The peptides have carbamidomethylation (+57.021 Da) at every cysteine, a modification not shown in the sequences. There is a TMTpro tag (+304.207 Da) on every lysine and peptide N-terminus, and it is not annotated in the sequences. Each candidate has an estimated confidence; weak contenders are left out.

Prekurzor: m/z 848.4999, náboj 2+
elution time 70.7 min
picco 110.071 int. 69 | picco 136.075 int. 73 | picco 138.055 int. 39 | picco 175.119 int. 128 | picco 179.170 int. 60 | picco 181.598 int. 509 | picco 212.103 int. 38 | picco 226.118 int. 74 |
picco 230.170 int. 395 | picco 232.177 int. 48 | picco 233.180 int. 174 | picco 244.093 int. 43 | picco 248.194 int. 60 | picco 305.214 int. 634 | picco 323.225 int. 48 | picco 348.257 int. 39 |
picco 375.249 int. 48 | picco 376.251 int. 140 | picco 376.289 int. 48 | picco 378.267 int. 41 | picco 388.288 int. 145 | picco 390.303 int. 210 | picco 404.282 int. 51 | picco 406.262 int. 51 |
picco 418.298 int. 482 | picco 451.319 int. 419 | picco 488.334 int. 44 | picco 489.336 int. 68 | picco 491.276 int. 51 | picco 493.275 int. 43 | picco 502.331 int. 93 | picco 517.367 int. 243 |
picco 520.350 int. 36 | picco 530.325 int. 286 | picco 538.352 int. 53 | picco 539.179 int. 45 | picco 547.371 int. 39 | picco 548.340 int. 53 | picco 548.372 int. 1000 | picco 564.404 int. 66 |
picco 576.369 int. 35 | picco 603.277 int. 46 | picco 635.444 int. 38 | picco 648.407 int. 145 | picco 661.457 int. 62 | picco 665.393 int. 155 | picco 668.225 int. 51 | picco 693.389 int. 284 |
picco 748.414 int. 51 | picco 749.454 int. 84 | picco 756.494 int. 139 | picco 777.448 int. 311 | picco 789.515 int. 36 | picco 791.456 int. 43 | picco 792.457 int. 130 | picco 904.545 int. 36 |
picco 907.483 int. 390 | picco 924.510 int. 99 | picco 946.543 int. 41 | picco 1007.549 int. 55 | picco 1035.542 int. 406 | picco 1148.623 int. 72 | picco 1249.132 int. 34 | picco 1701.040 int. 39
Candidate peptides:
- PQYVDQIPK [high, 99%]
Monoisotopic mass: 1694.9853 Da | Precursor error: -0.0 ppm | Explained intensity: 46% | Cleavages seen: 7 of 8 | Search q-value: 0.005 | Protein match: ATP-binding cassette sub-family E member 1 (Abce1, P61222) | Location: 170-178 | Protein's organism: Mus musculus | Order not shown by the fragments: P1-Q2
Matched peaks:
| m/z | ion |
|---|---|
| 548.372 | y2 |
| 305.214 | whole tag |
| 451.319 | y1 |
| 1035.542 | b6 |
| 907.483 | b5 |
| 530.325 | b2 |
| 693.389 | b3 |
| 665.393 | a3 |
| 792.457 | b4 |
| 502.331 | a2 |
| 136.075 | imm Y |
| 1148.623 | b7 |
| 661.457 | y3 |
| 1007.549 | a6 |
| 904.545 | y5 |
| 789.515 | y4 |

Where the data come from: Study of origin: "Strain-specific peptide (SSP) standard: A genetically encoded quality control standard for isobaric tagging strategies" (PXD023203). The sample originates from Mus musculus. Sample conditions: material: liver; mixed channels: liver from 8 mouse strains (129S1/SvImJ, A/J, C57BL/6J, CAST/EiJ, NOD/ShiLtJ, NZO/HlLtJ, PWK/PhJ, WSB/EiJ). The protease used was trypsin. For these measurements the instrument was Orbitrap Eclipse and fragmentation was done by HCD.